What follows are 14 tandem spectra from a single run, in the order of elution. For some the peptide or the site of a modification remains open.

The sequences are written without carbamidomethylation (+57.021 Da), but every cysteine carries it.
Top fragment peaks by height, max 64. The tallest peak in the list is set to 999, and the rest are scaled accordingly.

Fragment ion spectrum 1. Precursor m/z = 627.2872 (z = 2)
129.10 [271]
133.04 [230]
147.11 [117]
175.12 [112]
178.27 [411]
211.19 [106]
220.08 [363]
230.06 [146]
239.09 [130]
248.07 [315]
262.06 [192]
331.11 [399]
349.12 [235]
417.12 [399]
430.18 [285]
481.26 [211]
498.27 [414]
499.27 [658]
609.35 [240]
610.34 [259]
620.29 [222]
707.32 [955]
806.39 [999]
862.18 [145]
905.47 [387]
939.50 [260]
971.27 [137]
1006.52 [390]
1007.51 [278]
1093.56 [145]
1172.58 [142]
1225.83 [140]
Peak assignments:
ion	m/z
y1 +K	147.11
y5	620.29
y6 +S	707.32
y7 +V	806.39
y8 +V	905.47
b2 +CS	248.07
b3 +T	349.12
y1-H2O	129.10
b2-H2O	230.06
b3-H2O	331.11
b4-H2O	430.18
a1	133.04
a2	220.08
Ranked matches:
1. CSTVVSSQEEK (confidence 0.99)

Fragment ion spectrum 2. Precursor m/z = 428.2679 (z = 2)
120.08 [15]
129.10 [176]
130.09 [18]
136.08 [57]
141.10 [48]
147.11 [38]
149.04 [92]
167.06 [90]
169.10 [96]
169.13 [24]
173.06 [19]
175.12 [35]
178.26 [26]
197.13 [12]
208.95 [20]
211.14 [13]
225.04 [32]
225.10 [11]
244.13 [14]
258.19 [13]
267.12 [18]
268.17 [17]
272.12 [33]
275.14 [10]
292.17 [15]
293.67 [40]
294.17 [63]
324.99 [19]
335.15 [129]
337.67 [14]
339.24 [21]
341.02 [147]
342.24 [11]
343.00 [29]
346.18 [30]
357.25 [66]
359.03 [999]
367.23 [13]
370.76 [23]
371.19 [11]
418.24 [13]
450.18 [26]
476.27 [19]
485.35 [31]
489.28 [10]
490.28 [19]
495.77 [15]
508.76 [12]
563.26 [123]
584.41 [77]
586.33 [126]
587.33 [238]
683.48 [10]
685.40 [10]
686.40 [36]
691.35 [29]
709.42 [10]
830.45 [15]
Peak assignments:
ion	m/z
y1 +K	147.11
y3 +PL	357.25
y4 +K	485.35
y5 +V	584.41
y6 +V	683.48
y6²⁺	342.24
y7²⁺ +G	370.76
b2 +DG	173.06
b3 +V	272.12
b4 +V	371.19
b7 +KPL	709.42
y1-H2O	129.10
y1-NH3	130.09
y3-H2O	339.24
a3	244.13
Ranked matches:
1. DGVVKPLK (confidence 0.90)

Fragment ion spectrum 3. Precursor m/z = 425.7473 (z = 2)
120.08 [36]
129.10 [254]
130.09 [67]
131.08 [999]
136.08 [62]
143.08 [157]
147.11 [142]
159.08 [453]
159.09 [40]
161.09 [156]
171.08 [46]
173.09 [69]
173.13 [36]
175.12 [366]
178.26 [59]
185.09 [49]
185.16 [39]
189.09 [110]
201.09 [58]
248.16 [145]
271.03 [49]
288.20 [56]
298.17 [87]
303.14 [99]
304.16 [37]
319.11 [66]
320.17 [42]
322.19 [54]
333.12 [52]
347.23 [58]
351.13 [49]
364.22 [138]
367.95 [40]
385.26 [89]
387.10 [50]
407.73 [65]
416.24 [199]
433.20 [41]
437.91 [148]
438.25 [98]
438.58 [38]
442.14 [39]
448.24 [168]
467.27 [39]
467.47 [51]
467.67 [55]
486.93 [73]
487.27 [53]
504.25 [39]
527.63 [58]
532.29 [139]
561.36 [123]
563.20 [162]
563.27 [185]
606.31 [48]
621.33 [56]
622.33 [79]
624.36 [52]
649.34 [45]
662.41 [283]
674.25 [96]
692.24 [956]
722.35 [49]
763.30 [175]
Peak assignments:
ion	m/z
y1 +K	147.11
y2 +T	248.16
y3 +V	347.23
y5 +TL	561.36
y6 +T	662.41
b2 +ST	189.09
y1-H2O	129.10
y1-NH3	130.09
b2-H2O	171.08
a2	161.09
Ranked matches:
1. STTTLVTK (confidence 0.90)

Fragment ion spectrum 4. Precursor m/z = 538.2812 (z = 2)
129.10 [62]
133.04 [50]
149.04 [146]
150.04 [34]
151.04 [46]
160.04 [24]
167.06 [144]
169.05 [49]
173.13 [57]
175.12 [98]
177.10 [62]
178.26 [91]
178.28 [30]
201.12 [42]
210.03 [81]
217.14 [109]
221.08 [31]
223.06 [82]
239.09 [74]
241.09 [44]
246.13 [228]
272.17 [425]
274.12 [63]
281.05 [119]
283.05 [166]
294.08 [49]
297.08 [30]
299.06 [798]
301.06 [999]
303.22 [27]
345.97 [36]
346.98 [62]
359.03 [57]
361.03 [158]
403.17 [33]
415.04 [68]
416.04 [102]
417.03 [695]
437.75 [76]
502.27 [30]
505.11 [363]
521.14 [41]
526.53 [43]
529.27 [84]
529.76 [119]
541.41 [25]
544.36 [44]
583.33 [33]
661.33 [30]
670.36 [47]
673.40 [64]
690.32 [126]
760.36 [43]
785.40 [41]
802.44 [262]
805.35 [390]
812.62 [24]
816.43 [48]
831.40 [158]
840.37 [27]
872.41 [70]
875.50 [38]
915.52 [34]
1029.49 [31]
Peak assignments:
ion	m/z
y1 +R	175.12
y2 +K	303.22
y4 +LQ	544.36
y5 +E	673.40
y6 +E	802.44
y7 +L	915.52
b2 +CL	274.12
b3 +E	403.17
y6-NH3	785.40
a1	133.04
a2	246.13
parent-H2O²⁺	529.27
parent-NH3²⁺	529.76
Ranked matches:
1. CLEELQKR (confidence 0.90)

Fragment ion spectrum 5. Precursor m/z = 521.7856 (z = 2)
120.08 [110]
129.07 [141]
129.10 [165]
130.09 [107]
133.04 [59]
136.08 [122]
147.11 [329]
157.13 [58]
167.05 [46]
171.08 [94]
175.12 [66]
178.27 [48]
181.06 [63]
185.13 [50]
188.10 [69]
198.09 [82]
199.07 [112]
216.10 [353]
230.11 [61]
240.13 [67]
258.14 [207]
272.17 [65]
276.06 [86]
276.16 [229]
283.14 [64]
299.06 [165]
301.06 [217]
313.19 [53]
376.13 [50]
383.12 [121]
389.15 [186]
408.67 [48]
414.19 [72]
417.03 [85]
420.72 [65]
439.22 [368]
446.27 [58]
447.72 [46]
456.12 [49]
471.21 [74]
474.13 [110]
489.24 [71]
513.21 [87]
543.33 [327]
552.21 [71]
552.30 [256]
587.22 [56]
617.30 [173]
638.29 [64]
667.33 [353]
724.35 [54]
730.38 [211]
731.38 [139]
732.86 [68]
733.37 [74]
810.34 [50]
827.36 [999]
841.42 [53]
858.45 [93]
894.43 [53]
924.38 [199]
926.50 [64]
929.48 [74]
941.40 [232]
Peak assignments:
ion	m/z
y1 +R	175.12
y4 +ENA	489.24
y5 +Q	617.30
y6 +L	730.38
y7 +Q	858.45
y8 +A	929.48
b2 +IA	185.13
b3 +Q	313.19
y7-NH3	841.42
y7-H2O²⁺	420.72
a2	157.13
Ranked matches:
1. IAQLQENAR (confidence 0.90)
Another precursor seems to contribute: TNCDLYEK (2+, m/z 521.73): y1 147.11, b2 216.10, y2 276.16, b3 376.13, y3 439.22, y4 552.30, y5 667.33, y6 827.36, y7 941.40

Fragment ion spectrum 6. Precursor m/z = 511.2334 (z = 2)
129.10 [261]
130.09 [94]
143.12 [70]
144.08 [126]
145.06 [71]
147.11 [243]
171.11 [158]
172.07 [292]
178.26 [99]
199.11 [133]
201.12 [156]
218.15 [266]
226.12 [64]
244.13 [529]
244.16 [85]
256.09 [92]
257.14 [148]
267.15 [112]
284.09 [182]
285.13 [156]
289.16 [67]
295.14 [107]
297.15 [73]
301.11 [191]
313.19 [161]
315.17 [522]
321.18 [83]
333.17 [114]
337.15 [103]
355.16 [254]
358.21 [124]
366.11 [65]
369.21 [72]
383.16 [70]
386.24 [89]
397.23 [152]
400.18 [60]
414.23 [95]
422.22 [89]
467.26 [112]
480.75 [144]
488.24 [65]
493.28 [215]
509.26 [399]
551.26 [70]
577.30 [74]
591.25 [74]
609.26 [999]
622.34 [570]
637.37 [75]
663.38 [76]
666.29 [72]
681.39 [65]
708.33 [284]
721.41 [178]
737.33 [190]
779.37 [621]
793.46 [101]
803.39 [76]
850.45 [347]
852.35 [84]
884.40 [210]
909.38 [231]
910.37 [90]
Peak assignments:
ion	m/z
y1 +K	147.11
y3 +GE	333.17
y5 +LM	577.30
y6 +C	737.33
y7 +F	884.40
b2 +HF	285.13
y1-H2O	129.10
y1-NH3	130.09
y3-H2O	315.17
a2	257.14
Ranked matches:
1. HFCLMGEK (confidence 0.99)

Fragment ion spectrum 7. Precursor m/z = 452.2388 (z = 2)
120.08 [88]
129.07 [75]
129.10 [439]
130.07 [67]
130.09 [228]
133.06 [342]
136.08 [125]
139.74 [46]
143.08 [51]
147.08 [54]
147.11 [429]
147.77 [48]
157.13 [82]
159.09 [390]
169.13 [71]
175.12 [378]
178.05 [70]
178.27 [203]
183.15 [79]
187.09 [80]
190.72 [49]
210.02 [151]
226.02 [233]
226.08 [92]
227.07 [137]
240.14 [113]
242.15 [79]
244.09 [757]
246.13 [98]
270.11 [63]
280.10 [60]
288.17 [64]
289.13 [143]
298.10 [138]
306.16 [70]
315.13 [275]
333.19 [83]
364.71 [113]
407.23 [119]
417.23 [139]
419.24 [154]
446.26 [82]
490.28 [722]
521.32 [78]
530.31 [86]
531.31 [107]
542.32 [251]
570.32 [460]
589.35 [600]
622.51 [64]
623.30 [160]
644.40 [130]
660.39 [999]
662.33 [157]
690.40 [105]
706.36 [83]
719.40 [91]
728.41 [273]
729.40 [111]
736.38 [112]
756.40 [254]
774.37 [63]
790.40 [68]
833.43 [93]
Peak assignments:
ion	m/z
y1 +R	175.12
y2 +M	306.16
y3 +I	419.24
y4 +A	490.28
y5 +V	589.35
y6 +A	660.39
b2 +DQ	244.09
b3 +A	315.13
y2-NH3	289.13
b2-H2O	226.08
b2-NH3	227.07
b3-NH3	298.10
int(AVA)	242.15
Ranked matches:
1. DQAVAIMR (confidence 0.99)

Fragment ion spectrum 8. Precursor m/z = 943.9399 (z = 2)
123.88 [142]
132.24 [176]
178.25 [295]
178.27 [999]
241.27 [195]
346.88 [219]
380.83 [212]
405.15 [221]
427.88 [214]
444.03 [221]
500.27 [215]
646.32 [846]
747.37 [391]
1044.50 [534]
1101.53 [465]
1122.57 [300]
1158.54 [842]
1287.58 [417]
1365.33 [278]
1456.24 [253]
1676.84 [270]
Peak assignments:
ion	m/z
y6	646.32
y7 +T	747.37
y10 +PEA	1044.50
y11 +G	1101.53
y12 +G	1158.54
y13 +E	1287.58
Ranked matches:
1. VALDNSEGGPEATPSGETR (confidence 0.90)

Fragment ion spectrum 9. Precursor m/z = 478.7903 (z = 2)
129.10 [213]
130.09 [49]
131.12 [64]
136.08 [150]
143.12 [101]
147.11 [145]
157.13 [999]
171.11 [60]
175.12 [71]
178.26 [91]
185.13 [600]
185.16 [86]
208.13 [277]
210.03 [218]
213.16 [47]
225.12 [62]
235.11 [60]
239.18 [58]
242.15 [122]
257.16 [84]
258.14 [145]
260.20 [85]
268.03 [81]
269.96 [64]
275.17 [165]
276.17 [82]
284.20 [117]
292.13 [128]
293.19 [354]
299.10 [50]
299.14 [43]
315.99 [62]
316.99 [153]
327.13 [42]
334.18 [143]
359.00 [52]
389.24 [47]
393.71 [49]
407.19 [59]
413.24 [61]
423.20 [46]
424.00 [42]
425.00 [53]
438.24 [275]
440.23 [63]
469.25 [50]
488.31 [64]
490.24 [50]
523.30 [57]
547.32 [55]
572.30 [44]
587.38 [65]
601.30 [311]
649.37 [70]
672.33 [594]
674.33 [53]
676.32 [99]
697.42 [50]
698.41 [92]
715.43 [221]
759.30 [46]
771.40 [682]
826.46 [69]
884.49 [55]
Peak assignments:
ion	m/z
y1 +K	147.11
y2 +L	260.20
y3 +E	389.24
y4 +V	488.31
y5 +V	587.38
y6 +Q	715.43
b2 +LQ	242.15
y1-H2O	129.10
y1-NH3	130.09
y6-NH3	698.41
y7-NH3	826.46
y7-H2O²⁺	413.24
b2-NH3	225.12
Ranked matches:
1. LQQVVELK (confidence 0.90)
Another precursor seems to contribute: ALVAYYQK (2+, m/z 478.27): b2 185.13, y2 275.17, b3 284.20, y3 438.24, y4 601.30, y5 672.33, y6 771.40, y7 884.49

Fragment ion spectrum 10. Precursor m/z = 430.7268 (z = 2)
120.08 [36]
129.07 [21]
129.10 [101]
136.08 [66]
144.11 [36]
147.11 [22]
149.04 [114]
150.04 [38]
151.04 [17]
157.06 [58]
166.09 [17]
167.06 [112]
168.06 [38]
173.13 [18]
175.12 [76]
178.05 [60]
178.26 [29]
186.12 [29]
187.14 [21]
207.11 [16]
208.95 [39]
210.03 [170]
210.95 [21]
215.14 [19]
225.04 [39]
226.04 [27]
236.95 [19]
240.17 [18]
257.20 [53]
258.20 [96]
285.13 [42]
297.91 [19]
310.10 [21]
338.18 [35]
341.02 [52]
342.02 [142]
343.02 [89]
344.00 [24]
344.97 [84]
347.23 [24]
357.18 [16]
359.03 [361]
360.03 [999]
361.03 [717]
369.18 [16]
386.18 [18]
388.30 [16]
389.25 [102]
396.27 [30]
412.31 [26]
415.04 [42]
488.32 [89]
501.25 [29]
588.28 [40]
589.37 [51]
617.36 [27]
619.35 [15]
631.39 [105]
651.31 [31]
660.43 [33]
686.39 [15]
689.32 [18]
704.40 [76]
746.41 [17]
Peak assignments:
ion	m/z
y1 +R	175.12
y3 +TI	389.25
y4 +V	488.32
y5 +T	589.37
y6 +D	704.40
b1 +(ac)-N	157.06
y6-H2O	686.39
a1	129.07
Ranked matches:
1. (ac)-NDTVTIR (confidence 0.80)
2. (ac)-NDTVTLR (confidence 0.10)

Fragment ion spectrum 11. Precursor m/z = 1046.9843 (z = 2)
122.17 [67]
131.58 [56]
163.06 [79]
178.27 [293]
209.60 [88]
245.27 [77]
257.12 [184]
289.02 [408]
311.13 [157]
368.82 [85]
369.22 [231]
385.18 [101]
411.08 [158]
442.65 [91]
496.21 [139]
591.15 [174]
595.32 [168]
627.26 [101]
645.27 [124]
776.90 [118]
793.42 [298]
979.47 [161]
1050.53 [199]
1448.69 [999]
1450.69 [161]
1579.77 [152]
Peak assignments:
ion	m/z
y3 +PPR	369.22
y5 +PE	595.32
y7 +PT	793.42
y9 +GE	979.47
y10 +A	1050.53
y14	1448.69
y15 +M	1579.77
b6	645.27
b3-H2O	311.13
b5-H2O	496.21
b6-H2O	627.26
int(QAG)	257.12
int(QAGQ)	385.18
Ranked matches:
1. EQAGQMPETAAGEPTPEPPR (confidence 0.90)

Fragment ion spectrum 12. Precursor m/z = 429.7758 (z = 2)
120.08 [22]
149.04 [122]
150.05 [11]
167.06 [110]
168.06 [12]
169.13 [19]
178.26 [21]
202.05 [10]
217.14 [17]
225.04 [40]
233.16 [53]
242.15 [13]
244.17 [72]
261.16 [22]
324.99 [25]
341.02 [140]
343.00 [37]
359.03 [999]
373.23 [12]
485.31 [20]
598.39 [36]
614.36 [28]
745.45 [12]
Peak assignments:
ion	m/z
y2 +PK	244.17
y5 +GAI	485.31
y6 +I	598.39
b2 +LF	261.16
a2	233.16
imm. F	120.08
Ranked matches:
1. LFIGAIPK (confidence 0.90)

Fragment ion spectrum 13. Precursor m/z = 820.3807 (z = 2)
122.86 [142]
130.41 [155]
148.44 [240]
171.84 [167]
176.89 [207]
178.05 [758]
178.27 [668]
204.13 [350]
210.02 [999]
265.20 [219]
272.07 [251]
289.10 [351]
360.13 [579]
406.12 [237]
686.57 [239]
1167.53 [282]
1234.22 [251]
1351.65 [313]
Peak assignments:
ion	m/z
y2 +GK	204.13
y10	1167.53
y12 +AL	1351.65
b2 +CQ	289.10
b3 +A	360.13
b2-NH3	272.07
Ranked matches:
1. CQALNDQCVSLFGK (confidence 0.90)

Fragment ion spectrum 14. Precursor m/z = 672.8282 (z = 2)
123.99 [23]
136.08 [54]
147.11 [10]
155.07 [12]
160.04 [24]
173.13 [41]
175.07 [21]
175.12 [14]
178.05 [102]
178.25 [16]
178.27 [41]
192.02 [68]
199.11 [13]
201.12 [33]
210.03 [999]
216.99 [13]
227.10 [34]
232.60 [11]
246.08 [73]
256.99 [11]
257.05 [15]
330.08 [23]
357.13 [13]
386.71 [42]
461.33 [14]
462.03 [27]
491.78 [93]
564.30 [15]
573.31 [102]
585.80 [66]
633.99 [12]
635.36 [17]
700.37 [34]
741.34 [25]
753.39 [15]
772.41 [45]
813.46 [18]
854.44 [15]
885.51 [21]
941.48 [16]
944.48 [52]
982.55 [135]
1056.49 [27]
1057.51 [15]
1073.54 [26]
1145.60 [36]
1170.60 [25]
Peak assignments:
ion	m/z
y1 +K	147.11
y5	700.37
y6 +L	813.46
y7 +M	944.48
y8 +E	1073.54
y9 +P	1170.60
y9²⁺	585.80
b2 +SS	175.07
y8-NH3	1056.49
imm. Y	136.08
Ranked matches:
1. SSPEMLYQYVK (confidence 0.90)

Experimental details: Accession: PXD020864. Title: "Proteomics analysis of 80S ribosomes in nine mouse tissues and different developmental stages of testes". The sample material stems from Mus musculus. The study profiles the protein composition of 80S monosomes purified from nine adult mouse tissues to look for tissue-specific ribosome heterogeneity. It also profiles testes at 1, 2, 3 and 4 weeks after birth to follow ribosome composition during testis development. 80S monosomes isolated; proteins extracted in urea buffer, trypsin digested, desalted on tC18 Sep-Pak; nanoLC (Easy-nLC 1200, PepMap C18 trap and 25 cm analytical column) coupled to Orbitrap Fusion Lumos. Enzymatic digestion was performed using trypsin. Spectra were recorded on Orbitrap Fusion Lumos using HCD fragmentation.